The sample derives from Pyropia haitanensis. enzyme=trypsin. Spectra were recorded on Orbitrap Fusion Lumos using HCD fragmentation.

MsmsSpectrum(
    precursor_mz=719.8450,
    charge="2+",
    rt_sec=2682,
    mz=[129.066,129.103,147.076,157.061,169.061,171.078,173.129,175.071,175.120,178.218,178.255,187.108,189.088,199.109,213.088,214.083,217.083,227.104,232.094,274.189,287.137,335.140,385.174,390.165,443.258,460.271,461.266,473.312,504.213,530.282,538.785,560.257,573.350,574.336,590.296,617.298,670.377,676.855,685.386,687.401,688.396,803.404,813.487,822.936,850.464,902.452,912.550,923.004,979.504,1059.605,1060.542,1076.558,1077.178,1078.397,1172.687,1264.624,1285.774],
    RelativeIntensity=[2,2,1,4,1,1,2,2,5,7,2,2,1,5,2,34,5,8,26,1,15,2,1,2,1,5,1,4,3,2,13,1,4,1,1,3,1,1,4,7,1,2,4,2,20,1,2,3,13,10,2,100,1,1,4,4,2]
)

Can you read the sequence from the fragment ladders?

The precursor appears at m/z 719.8450 with charge 2+; its neutral mass is 1437.675 Da.

y series from the C-terminal end, starting value H2O + H+ (19.018):
y1 175.120: +156.102 = R
y2 274.189: +99.069 = V
y3 460.271: +186.082 = W
y4 573.350: +113.079 = L/I
y5 687.401: +114.051 = N
y6 850.464: +163.063 = Y
y7 979.504: +129.040 = E
y8 1076.558: +97.054 = P
y10 1264.624: +188.066 = a gap that may be G + M, or S + T (this step gives no order)
Between the last y ion and the whole peptide (MH+): 174.06 = a gap that may be A + C, or S + S (this step gives no order)

b ladder, starting at 1.007 for a proton, read from the N-terminus:
b2 175.071: +174.064 = a gap that may be A + C, or S + S (this step gives no order)
b3 232.094: +57.023 = G

The complement of y 1076.558 lies 131.04 from b 232.094: M

Putting the steps together: (174.064 Da)GMPEYNLWVR. This is not a full sequence. Any L could be I.

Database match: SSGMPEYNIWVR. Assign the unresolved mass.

SS weighs 174.064, for the gap of 174.064.
The peptide's calculated mass is 1437.671 Da.

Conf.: high
Assignments: 147.076 -> a(2), 157.061 -> b(2)-H2O, 175.071 -> b(2), 175.120 -> y(1), 199.109 -> internal-PE-CO, 214.083 -> b(3)-H2O, 227.104 -> internal-PE, 232.094 -> b(3), 274.189 -> y(2), 390.165 -> internal-PEY, 460.271 -> y(3), 504.213 -> internal-PEYN, 538.785 -> y(8)²⁺, 573.350 -> y(4), 617.298 -> internal-PEYNI, 670.377 -> y(5)-NH3, 687.401 -> y(5), 850.464 -> y(6), 979.504 -> y(7), 1076.558 -> y(8), 1264.624 -> y(10)